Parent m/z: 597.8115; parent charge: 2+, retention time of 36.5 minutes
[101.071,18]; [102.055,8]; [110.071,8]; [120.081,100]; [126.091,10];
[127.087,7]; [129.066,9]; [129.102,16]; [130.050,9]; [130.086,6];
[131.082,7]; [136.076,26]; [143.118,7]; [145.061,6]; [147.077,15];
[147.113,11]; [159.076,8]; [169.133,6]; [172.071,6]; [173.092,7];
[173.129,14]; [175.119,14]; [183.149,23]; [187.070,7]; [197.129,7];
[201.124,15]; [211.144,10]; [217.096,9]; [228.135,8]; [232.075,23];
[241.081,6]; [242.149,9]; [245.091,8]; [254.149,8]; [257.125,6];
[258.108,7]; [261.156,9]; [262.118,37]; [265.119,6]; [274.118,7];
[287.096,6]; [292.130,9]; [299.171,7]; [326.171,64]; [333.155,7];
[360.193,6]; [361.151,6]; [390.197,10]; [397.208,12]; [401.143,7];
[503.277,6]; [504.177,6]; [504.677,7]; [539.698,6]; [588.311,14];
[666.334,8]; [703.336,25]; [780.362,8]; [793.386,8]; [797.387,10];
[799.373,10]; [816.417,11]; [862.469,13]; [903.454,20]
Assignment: FNAPVYLENK, almost certain, 99%
Modified residues: none
Chemical formula: C56H83N13O16
Calculated mass: 1193.6081 Da
Precursor error: +0.3 ppm
Cleavages seen: 7 of 9
From protein: H/ACA ribonucleoprotein complex subunit 1 (GAR1, Q9NY12)
Location: 98-107
Peptide ends: one end was not made by the enzyme
Peaks accounted for: 102.055 Imm-E | 120.081 Imm-F | 129.102 y1-H2O | 130.086 y1-NH3 | 136.076 Imm-Y | 147.113 y1 | 245.091 b2-NH3 | 261.156 y2 | 262.118 b2 | 333.155 b3 | 360.193 internal-PVY | 390.197 y3 | 503.277 y4 | 666.334 y5 | 862.469 y7

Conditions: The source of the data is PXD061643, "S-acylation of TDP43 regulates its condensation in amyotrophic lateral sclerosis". Source species: Homo sapiens. The sample: strain: SH-SY5Y; material: cells; genotype: TurboID-TDP43 C244A mutant; extract: streptavidin pull-down. The sample was digested using trypsin. MS/MS on Q Exactive, fragmentation by HCD.